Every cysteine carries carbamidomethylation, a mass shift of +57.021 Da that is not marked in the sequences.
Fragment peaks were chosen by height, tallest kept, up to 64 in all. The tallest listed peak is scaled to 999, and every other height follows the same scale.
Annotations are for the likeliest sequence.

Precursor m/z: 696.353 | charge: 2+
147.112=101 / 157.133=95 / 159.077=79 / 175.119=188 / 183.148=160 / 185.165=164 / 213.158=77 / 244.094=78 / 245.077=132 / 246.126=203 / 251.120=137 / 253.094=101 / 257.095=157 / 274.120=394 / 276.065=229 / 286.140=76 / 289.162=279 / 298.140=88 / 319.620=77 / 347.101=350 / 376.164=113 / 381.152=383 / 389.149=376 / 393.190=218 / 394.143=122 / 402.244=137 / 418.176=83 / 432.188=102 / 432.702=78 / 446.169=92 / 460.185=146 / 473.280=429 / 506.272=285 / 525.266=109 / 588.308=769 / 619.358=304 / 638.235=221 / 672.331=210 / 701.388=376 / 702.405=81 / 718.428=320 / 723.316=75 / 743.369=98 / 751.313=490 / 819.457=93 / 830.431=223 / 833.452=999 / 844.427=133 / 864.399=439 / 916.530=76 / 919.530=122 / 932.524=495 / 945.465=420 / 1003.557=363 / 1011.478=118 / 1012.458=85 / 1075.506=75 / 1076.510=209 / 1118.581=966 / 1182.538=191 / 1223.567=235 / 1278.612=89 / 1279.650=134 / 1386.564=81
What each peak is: y1 = 175.119 | y3 = 393.190 | y4 = 506.272 | y5 = 619.358 | y6 = 718.428 | y7 = 833.452 | y8 = 932.524 | y9 = 1003.557 | y10 = 1118.581 | y11 = 1278.612 | b2 = 274.120 | b3 = 389.149 | b4 = 460.185 | y3-NH3 = 376.164 | a2 = 246.126 | a4 = 432.188 | int VL-CO = 185.165 | int VL = 213.158 | int CD = 276.065 | int DAV = 286.140 | int CDA = 347.101 | int CDAV = 446.169
Best match: LCDAVDVLLSMR - 99%
PTMs: only the fixed ones | Formula: C58H102N16O19S2 | Calculated mass: 1390.6949 Da | Protein match: Terpene cyclase/mutase family member (Lss, G3H8Y0) | Organism: Cricetulus griseus | Observed mass: 1390.691 Da | Residues whose order the peaks leave open: S10-M11
Likely co-fragmented peptide: DHQPCIIFMDEIDAIGGR (3+), giving b2 = 253.094 | y3 = 289.162 | b3 = 381.152 | y4 = 402.244 | y5 = 473.280 | y6 = 588.308 | b5 = 638.235 | y7 = 701.388 | b6 = 751.313 | y8 = 830.431 | b7 = 864.399 | y9 = 945.465 | y11 = 1223.567

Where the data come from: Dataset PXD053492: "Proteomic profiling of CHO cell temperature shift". The analysed material came from Cricetulus griseus. Experimental condition: strain: CHO-K1 (monoclonal antibody producing); material: cells; medium: SFM-II; treatment: temperature shift to 31 °C. Enzyme used for proteolysis: trypsin. Acquisition details: instrument Orbitrap Eclipse, fragmentation HCD.